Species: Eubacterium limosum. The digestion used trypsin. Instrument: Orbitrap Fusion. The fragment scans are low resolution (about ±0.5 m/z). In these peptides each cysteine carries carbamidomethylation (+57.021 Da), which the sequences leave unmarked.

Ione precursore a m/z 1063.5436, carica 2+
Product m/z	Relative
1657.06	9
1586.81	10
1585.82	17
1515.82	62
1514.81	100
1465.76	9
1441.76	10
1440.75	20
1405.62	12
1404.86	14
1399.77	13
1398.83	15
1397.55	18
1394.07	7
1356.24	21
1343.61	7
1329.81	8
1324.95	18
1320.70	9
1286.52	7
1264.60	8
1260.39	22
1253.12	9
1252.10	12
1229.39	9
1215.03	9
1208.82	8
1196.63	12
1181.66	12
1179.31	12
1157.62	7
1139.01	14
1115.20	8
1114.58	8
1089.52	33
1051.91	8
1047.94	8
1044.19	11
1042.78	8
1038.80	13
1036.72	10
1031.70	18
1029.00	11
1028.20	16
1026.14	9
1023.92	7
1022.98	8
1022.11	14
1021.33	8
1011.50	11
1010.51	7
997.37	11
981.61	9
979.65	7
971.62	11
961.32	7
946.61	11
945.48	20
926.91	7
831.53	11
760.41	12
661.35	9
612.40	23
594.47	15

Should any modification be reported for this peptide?
No, nothing to report.

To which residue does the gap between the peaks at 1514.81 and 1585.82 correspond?
Delta = 71.01; match: alanine (A) (residue mass 71.04).

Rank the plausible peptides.
ALDLGAAPMEIVNAVNDGLDK
Match probability: 0.99

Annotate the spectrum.
b7 612.40; y6 661.35; y7 760.41; y8 831.53; y9 945.48; y9 isotope 946.61; y19^2+ 971.62; y20^2+ 1028.20; y11 1157.62; b12 1181.66; b15 1465.76; y14 1514.81; y14 isotope 1515.82; y15 1585.82; y15 isotope 1586.81